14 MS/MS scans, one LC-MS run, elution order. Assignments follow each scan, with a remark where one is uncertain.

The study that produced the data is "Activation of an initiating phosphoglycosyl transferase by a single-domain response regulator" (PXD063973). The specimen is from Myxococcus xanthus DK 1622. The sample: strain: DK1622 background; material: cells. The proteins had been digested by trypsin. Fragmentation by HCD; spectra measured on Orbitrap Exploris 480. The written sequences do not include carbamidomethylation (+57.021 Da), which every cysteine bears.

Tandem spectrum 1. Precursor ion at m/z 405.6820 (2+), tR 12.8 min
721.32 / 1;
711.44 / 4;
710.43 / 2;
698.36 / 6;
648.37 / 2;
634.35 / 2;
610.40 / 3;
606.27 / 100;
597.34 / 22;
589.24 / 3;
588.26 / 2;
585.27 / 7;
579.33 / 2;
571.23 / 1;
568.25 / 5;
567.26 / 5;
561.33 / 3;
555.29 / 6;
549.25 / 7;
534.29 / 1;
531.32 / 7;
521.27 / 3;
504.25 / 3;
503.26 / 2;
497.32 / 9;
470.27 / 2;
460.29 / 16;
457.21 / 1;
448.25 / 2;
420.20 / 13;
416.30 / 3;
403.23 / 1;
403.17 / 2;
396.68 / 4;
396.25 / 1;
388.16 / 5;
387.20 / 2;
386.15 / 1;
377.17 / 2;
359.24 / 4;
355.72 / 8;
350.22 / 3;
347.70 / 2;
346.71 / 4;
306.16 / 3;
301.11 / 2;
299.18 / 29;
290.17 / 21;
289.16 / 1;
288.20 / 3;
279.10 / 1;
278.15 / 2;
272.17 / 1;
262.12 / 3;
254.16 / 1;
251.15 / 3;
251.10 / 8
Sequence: GFGENMR
ID confidence: almost certain, 99%
PTMs: none
Bonds covered: 5 of 6
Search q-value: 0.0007
Protein match: Phosphoenolpyruvate carboxykinase [GTP] (pckG, Q1DCV2)
Specificity: one end was not made by the enzyme
Ion assignments: 306.16 y2, 420.20 y3, 549.25 y4, 606.27 y5, 377.17 y6^2, 262.12 b3, 403.17 y3-17, 588.26 y5-18, 589.24 y5-17, 396.68 precursor-18^2, 301.11 GEN internal

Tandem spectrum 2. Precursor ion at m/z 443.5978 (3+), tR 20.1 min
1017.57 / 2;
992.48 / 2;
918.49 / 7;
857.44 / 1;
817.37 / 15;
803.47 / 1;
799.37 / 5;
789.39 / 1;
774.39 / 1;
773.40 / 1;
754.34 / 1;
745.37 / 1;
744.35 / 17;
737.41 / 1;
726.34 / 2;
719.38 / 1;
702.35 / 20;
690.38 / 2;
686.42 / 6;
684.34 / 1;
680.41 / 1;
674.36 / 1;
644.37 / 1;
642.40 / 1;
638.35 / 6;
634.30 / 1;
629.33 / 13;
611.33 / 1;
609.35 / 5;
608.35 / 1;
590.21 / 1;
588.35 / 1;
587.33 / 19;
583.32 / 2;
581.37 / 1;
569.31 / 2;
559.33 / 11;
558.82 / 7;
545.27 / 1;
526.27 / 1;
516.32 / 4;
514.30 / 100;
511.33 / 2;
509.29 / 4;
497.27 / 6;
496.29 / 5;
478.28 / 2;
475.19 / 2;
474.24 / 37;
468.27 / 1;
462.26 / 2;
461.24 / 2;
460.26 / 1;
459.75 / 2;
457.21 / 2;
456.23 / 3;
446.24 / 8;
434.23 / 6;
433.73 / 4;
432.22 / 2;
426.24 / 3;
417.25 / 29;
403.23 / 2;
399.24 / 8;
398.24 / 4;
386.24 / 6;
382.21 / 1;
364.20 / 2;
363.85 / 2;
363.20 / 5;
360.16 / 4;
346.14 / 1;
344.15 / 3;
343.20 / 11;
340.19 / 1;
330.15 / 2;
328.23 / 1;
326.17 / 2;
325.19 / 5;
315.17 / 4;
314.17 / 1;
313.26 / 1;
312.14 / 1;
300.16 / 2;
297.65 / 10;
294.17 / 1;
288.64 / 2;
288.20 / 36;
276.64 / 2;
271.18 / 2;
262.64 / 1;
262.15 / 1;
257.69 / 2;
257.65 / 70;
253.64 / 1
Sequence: LVVVDLTKGEQK
ID confidence: more likely than not, 80%
Ion assignments: 461.24 y4, 690.38 y6, 803.47 y7, 918.49 y8, 459.75 y8^2, 1017.57 y9, 509.29 y9^2, 558.82 y10^2, 608.35 y11^2, 583.32 b11-17^2

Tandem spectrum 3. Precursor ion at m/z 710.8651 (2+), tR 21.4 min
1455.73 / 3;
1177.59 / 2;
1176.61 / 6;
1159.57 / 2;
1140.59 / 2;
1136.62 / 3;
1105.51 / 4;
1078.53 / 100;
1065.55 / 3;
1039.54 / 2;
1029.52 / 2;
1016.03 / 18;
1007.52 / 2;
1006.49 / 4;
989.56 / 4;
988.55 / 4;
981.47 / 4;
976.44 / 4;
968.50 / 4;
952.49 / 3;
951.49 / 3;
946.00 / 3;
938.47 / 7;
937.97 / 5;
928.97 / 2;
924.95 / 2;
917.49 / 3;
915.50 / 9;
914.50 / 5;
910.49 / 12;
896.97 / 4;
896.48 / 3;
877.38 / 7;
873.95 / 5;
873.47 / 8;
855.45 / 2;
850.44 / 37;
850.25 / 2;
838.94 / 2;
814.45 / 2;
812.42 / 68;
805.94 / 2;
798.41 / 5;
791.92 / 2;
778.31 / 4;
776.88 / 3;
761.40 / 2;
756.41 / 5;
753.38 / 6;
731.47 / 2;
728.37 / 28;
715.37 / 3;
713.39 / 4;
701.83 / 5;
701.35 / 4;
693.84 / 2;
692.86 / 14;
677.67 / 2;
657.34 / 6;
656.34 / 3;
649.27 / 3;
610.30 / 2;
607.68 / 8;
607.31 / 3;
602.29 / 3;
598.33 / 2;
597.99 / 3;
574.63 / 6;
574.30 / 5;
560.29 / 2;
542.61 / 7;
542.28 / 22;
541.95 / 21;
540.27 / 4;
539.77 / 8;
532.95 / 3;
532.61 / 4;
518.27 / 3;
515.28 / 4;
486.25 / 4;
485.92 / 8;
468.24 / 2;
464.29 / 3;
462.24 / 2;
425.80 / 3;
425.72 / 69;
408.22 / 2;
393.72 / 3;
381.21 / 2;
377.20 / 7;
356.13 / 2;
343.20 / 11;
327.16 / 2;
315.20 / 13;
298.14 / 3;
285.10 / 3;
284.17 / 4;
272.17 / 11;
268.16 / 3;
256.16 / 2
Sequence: SAAIPMPPPSAEPR
ID confidence: more likely than not, 75%
Ion assignments: 272.17 y2, 656.34 y6, 753.38 y7, 377.20 y7^2, 850.44 y8, 425.72 y8^2, 981.47 y9, 1078.53 y10, 539.77 y10^2, 343.20 b4, 315.20 a4, 256.16 AAI internal

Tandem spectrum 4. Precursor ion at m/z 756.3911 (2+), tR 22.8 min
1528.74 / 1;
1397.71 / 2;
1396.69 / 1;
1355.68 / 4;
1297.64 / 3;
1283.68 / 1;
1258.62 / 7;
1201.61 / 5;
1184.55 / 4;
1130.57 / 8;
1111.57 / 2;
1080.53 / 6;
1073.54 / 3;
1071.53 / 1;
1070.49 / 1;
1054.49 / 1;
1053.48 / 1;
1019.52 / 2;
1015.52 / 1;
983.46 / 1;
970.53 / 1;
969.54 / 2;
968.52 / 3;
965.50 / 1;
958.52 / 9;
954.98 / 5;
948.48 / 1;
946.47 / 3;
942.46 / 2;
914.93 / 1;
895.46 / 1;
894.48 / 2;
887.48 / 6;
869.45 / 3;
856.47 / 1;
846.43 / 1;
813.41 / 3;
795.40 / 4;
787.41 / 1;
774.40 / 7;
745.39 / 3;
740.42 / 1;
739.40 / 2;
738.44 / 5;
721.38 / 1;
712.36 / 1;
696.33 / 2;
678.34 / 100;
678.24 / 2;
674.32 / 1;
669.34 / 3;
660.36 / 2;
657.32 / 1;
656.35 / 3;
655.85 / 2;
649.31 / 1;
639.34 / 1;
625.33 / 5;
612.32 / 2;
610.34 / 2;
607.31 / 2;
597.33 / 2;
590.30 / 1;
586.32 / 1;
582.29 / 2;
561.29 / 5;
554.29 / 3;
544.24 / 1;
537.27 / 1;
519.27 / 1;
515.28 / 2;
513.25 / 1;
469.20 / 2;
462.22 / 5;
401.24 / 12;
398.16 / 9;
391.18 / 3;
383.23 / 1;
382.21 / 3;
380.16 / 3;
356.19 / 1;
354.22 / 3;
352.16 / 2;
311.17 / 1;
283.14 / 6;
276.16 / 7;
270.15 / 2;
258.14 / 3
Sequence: GVPGAGDAINVVADEK
ID confidence: almost certain, 99%
PTMs: none
Bonds covered: 13 of 15
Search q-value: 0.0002
Protein match: Translation initiation factor IF-2 (infB, Q1DAM6)
Specificity: one end was not made by the enzyme
Ion assignments: 276.16 y2, 391.18 y3, 462.22 y4, 561.29 y5, 660.36 y6, 774.40 y7, 887.48 y8, 958.52 y9, 1073.54 y10, 1130.57 y11, 1201.61 y12, 1258.62 y13, 1355.68 y14, 678.34 y14^2, 311.17 b4, 382.21 b5, 258.14 y2-18, 669.34 y14-18^2, 354.22 a5, 283.14 PGAG internal, 398.16 PGAGD internal, 469.20 PGAGDA internal

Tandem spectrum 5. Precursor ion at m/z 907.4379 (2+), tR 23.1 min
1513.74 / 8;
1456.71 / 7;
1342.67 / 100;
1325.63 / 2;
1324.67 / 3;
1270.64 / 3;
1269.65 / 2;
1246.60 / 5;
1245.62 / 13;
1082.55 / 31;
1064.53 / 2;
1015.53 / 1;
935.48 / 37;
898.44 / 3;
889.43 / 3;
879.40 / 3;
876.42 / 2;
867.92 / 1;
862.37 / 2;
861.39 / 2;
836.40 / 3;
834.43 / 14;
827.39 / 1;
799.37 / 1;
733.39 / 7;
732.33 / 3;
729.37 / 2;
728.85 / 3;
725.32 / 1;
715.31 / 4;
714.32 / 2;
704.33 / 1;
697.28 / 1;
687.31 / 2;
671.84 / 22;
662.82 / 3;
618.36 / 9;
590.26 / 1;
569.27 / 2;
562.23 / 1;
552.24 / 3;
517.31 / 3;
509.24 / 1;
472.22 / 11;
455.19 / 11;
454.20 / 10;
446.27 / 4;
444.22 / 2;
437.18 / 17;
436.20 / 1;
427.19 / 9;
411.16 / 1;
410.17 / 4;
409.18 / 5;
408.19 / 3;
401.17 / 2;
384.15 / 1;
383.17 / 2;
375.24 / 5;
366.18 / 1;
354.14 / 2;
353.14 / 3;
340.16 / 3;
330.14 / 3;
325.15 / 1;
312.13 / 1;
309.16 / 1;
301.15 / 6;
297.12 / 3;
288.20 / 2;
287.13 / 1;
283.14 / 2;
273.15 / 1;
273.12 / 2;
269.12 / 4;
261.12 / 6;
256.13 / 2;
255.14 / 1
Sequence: AAGTGNPYFTTDTAASLR
ID confidence: almost certain, 99%
PTMs: none
Bonds covered: 14 of 17
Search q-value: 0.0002
Protein match: Uridylate kinase (pyrH, Q1D1I1)
Specificity: one end was not made by the enzyme
Ion assignments: 288.20 y2, 375.24 y3, 446.27 y4, 517.31 y5, 618.36 y6, 733.39 y7, 834.43 y8, 935.48 y9, 1082.55 y10, 1245.62 y11, 1342.67 y12, 671.84 y12^2, 1456.71 y13, 728.85 y13^2, 1513.74 y14, 836.40 y16^2, 301.15 b4, 472.22 b6, 569.27 b7, 732.33 b8, 879.40 b9, 1064.53 y10-18, 1324.67 y12-18, 1325.63 y12-17, 662.82 y12-18^2, 799.37 y15-17^2, 827.39 y16-18^2, 283.14 b4-18, 340.16 b5-18, 454.20 b6-18, 455.19 b6-17, 552.24 b7-17, 714.32 b8-18, 715.31 b8-17, 861.39 b9-18, 862.37 b9-17, 273.15 a4, 444.22 a6, 898.44 precursor-18^2, 261.12 PY internal, 269.12 GNP internal, 273.12 TGN internal, 287.13 AGTG internal, 330.14 GTGN internal, 408.19 PYF internal, 509.24 PYFT internal

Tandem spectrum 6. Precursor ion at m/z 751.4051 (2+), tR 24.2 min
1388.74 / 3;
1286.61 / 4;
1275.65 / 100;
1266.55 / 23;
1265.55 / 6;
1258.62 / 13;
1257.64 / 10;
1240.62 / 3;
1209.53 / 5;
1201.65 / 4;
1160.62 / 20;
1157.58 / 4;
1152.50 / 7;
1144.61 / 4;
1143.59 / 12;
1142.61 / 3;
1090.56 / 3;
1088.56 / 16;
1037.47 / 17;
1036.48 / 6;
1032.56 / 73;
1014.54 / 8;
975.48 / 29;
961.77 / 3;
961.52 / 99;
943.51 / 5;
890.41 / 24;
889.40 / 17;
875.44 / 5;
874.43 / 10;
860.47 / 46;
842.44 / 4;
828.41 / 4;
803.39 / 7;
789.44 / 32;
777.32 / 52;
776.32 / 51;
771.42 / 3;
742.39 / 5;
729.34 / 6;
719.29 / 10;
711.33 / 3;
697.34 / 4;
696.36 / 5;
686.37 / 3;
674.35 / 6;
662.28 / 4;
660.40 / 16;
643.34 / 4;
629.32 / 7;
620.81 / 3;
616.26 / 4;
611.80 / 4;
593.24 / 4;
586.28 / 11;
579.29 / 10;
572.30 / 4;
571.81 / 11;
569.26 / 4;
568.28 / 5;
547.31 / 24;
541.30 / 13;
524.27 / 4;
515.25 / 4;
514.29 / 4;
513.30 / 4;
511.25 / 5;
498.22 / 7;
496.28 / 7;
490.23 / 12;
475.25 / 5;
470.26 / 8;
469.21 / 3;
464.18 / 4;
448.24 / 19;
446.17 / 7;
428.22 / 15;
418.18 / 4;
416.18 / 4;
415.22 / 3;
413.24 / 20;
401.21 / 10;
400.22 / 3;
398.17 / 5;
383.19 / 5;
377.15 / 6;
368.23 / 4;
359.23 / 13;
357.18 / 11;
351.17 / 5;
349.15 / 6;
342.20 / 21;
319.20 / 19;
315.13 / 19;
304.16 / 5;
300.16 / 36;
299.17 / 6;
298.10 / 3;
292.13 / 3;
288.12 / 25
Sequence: DALLITAEAQAQEK with an M+1 precursor
ID confidence: more likely than not, 75%
Ion assignments: 475.25 y4, 674.35 y6, 803.39 y7, 874.43 y8, 975.48 y9, 1088.56 y10, 1201.65 y11, 300.16 b3, 413.24 b4, 586.28 y5-17, 742.39 precursor-17^2

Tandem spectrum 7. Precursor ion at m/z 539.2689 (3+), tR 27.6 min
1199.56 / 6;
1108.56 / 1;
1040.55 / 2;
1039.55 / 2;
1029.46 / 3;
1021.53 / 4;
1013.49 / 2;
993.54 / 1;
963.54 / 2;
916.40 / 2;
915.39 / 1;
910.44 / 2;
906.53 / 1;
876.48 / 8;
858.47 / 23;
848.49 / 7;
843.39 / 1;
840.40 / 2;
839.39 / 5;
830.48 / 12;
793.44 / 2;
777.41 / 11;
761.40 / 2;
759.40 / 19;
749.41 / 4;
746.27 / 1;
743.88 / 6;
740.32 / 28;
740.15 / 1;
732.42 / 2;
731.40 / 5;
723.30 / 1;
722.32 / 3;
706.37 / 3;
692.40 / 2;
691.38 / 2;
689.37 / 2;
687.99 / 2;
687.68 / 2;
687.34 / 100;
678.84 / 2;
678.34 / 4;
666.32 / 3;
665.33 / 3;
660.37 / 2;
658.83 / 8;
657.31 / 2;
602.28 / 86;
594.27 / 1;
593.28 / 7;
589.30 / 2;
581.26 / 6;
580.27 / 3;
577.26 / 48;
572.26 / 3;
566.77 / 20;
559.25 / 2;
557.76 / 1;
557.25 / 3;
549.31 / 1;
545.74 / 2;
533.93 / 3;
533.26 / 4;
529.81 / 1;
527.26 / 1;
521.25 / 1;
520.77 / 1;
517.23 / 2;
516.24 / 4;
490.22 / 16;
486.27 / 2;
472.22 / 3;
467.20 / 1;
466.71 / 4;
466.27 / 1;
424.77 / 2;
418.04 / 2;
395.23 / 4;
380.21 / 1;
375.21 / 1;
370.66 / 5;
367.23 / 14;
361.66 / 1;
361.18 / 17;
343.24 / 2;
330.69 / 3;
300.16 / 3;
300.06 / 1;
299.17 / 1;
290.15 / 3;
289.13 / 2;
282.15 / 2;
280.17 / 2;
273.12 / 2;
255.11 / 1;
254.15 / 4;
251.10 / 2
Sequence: no peptide assigned

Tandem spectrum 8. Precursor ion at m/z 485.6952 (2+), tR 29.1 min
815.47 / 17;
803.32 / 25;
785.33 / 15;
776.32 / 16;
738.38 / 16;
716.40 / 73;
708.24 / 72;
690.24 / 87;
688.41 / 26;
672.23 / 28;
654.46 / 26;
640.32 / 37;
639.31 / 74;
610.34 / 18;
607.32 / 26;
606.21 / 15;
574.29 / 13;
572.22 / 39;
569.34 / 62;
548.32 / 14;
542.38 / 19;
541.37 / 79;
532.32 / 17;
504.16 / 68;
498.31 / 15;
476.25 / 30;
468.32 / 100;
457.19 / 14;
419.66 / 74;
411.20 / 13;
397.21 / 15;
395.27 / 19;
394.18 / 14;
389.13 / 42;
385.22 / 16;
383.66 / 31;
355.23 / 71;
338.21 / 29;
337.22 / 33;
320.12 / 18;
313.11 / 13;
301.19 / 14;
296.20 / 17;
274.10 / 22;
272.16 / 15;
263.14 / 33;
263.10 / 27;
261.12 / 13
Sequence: TGDDDFGLM
ID confidence: almost certain, 98%
PTMs: none
Bonds covered: 4 of 8
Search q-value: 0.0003
Protein match: Citrate synthase (gltA, Q1D6L0)
Specificity: one end was not made by the enzyme
Ion assignments: 263.14 y2, 274.10 b3, 389.13 b4, 504.16 b5, 690.24 b7-18, 803.32 b8-18

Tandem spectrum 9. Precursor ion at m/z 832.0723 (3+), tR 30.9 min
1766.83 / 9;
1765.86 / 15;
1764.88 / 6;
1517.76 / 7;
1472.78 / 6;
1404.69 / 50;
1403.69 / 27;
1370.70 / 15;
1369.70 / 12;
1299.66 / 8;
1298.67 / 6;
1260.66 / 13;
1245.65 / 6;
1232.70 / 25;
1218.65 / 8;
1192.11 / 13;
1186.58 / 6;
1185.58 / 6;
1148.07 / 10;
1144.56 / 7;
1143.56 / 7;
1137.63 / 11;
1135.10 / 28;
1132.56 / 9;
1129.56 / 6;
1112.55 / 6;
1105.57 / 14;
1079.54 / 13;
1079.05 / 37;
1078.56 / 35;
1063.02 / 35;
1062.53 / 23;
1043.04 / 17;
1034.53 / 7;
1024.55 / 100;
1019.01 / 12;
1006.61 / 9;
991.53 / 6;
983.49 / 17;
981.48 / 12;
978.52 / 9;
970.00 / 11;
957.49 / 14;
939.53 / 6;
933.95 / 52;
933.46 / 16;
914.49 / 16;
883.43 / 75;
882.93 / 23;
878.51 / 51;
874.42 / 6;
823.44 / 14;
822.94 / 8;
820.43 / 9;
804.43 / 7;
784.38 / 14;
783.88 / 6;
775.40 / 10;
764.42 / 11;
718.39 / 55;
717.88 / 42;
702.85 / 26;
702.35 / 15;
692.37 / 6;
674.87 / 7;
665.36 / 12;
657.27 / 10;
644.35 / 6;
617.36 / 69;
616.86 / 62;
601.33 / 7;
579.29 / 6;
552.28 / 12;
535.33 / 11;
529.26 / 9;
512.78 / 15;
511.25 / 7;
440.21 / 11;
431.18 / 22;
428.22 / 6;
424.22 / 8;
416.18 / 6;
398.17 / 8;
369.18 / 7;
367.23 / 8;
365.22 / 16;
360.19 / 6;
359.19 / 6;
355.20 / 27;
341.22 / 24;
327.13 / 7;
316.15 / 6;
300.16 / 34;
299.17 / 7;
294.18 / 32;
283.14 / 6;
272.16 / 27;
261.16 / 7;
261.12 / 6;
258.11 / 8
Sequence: LDAASAVTPTYPYWHQ(deam)LGFAER
ID confidence: less likely, 30%
Ion assignments: 579.29 y5, 692.37 y6, 1144.56 y9, 1404.69 y11, 702.85 y11^2, 784.38 y12^2, 1765.86 y14, 883.43 y14^2, 933.95 y15^2, 983.49 y16^2, 1019.01 y17^2, 1062.53 y18^2, 300.16 b3, 529.26 b6, 874.42 y14-18^2, 440.21 b5-18, 511.25 b6-18, 272.16 a3, 359.19 SAVT internal

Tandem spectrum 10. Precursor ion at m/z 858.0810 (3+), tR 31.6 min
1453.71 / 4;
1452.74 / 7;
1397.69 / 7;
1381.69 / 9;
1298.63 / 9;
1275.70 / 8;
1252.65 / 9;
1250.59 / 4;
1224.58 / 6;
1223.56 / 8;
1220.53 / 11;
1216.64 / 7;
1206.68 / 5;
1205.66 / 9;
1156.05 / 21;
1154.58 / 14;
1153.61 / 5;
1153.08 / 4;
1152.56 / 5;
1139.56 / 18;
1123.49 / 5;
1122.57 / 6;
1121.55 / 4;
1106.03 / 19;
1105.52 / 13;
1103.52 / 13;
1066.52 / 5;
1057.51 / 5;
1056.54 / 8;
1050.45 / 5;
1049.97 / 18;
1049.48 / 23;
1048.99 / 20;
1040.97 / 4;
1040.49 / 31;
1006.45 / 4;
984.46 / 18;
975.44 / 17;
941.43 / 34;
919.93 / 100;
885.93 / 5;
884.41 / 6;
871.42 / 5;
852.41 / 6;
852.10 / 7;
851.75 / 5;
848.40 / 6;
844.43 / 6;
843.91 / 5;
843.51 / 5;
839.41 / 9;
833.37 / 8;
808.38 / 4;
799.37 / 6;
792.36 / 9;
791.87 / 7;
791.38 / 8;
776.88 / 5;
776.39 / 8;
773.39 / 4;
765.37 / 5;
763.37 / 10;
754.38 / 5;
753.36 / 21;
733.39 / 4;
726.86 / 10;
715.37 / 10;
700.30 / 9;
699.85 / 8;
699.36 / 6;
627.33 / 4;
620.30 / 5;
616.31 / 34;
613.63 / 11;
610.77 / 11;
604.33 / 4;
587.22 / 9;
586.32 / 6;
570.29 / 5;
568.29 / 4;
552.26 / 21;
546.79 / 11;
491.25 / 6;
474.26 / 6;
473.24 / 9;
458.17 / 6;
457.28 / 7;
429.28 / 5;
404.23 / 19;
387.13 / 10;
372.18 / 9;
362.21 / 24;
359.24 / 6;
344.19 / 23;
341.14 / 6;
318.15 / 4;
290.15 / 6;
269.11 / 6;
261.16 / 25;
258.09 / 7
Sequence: IFTLEEPCEAELVVGMHPDGATR with an M+1 precursor
ID confidence: almost certain, 99%
PTMs: only the fixed ones
Bonds covered: 16 of 22
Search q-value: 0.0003
Protein match: Methyltransferase domain-containing protein (MXAN_2802, Q1D8K4)
Ion assignments: 404.23 y4, 616.31 y6, 753.36 y7, 884.41 y8, 941.43 y9, 1040.49 y10, 1139.56 y11, 570.29 y11^2, 1252.65 y12, 1381.69 y13, 1452.74 y14, 726.86 y14^2, 791.38 y15^2, 871.42 y16^2, 919.93 y17^2, 984.46 y18^2, 1105.52 y20^2, 1156.05 y21^2, 261.16 b2, 362.21 b3, 604.33 b5, 733.39 b6, 1121.55 y11-18, 975.44 y18-18^2, 344.19 b3-18, 457.28 b4-18, 586.32 b5-18, 715.37 b6-18, 851.75 precursor-18^3, 258.09 PC internal, 269.11 MH internal, 341.14 PDGA internal, 372.18 LEE internal, 387.13 EPC internal, 458.17 PCEA internal, 491.25 FTLE internal, 587.22 PCEAE internal, 700.30 PCEAEL internal, 1106.03 y20^2 iso1

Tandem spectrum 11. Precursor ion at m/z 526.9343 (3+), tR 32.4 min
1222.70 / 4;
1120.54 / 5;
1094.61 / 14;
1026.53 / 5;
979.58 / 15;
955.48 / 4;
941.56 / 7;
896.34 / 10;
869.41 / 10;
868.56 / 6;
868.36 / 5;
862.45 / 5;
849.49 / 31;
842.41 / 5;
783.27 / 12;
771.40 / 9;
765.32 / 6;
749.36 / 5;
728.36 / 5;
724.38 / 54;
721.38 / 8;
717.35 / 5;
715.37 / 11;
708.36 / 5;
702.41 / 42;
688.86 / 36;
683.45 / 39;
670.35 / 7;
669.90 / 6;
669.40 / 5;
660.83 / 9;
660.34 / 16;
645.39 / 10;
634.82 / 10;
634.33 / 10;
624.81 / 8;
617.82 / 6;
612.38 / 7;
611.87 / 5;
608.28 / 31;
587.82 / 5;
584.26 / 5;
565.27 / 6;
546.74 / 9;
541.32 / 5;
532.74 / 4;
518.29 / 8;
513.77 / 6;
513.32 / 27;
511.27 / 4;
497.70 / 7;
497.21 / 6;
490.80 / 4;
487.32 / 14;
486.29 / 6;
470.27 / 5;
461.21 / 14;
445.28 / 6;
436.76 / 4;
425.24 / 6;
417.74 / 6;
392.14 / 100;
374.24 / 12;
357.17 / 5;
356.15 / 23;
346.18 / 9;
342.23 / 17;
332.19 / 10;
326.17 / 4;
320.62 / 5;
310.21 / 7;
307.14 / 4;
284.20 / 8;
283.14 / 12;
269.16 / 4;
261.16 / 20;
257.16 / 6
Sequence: MAGEQIDIPVIIGGK with a calcium ion in place of two protons (+37.947 Da) (unlocalised)
ID confidence: highly likely, 90%
Protein match: L-glutamate gamma-semialdehyde dehydrogenase (pruA, Q1CZZ5)
Ion assignments: 261.16 y3, 374.24 y4, 487.32 y5, 683.45 y7, 342.23 y7^2, 660.34 y12^2, 688.86 y13^2, 724.38 y14^2, 783.27 b7, 896.34 b8, 715.37 y14-18^2, 284.20 IIG internal, 310.21 IPV internal, 326.17 DIP internal, 357.17 QID internal, 425.24 DIPV internal

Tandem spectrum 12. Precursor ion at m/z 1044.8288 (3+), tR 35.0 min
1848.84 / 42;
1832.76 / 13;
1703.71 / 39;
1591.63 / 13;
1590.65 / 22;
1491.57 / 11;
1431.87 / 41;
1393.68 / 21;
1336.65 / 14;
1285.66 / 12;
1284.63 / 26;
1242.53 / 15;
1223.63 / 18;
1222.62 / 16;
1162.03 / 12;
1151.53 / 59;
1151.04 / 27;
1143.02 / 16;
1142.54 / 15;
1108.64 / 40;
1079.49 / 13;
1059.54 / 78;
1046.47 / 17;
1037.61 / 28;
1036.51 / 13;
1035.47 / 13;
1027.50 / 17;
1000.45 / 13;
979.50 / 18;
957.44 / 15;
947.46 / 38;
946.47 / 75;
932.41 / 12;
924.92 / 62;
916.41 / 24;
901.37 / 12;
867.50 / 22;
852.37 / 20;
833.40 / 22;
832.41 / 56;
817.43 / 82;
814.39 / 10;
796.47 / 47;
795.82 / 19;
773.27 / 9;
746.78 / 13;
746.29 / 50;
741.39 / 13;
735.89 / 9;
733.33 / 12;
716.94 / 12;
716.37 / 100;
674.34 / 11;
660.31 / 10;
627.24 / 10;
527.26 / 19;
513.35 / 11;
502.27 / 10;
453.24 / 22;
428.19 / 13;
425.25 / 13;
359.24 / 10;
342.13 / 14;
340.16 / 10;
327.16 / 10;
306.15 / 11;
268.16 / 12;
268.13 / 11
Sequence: SAFPVACVPNAGLPDENGNYLETPEMLAR
ID confidence: highly likely, 90%
PTMs: only the fixed ones
Bonds covered: 13 of 28
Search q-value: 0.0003
Protein match: Methionine synthase (metH, Q1DAW7)
Specificity: one end was not made by the enzyme
Ion assignments: 359.24 y3, 716.37 y6, 817.43 y7, 946.47 y8, 1059.54 y9, 1222.62 y10, 1336.65 y11, 1393.68 y12, 1848.84 y16, 924.92 y16^2, 1151.04 y21^2, 306.15 b3, 502.27 b5, 733.33 b7, 832.41 b8, 1284.63 b13, 660.31 y11-17^2, 916.41 y16-17^2, 1142.54 y21-17^2, 814.39 b8-18, 268.16 PVA internal, 340.16 PNAG internal, 342.13 PDE internal, 428.19 PVAC internal, 453.24 PNAGL internal, 527.26 PVACV internal, 627.24 PDENGN internal, 1151.53 y21^2 iso1, 1223.63 y10 iso1

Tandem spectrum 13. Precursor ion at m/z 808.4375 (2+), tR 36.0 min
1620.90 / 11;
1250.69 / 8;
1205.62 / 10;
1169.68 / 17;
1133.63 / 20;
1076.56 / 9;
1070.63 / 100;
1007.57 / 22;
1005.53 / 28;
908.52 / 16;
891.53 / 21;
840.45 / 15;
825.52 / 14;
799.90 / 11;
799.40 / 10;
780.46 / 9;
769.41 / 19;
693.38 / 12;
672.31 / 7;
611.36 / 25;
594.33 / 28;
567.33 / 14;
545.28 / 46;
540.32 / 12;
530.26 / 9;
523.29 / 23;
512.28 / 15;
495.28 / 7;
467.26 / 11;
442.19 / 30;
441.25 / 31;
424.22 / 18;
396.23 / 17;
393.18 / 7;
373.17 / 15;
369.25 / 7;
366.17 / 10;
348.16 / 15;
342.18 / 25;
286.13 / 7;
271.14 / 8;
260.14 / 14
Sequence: VAGNVVAPSLVGSVEFA
ID confidence: highly likely, 90%
PTMs: none
Bonds covered: 7 of 16
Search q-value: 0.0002
Protein match: Carbonic anhydrase (MXAN_0617, Q1DEN8)
Specificity: one end was not made by the enzyme
Ion assignments: 366.17 y3, 1005.53 y10, 1076.56 y11, 342.18 b4, 441.25 b5, 540.32 b6, 611.36 b7, 908.52 b10, 1007.57 b11, 1250.69 b14, 348.16 y3-18, 424.22 b5-17, 523.29 b6-17, 594.33 b7-17, 1133.63 b13-18, 271.14 GNV internal, 373.17 GSVE internal

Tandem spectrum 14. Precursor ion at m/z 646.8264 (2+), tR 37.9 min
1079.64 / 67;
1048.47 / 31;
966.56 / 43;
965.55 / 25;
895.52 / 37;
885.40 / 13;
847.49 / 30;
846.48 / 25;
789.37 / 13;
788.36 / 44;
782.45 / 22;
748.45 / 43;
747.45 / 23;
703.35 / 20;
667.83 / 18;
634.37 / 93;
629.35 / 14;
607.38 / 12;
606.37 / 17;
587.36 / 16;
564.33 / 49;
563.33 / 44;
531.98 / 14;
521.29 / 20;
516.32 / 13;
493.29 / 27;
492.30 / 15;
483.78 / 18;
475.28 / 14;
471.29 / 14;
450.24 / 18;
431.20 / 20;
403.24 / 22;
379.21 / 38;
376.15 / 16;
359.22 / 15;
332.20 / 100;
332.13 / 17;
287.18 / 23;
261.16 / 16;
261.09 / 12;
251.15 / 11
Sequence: MEAVLEDPYIL
ID confidence: more likely than not, 80%
Ion assignments: 261.09 b2, 332.13 b3, 431.20 b4, 788.36 b7, 885.40 b8, 1048.47 b9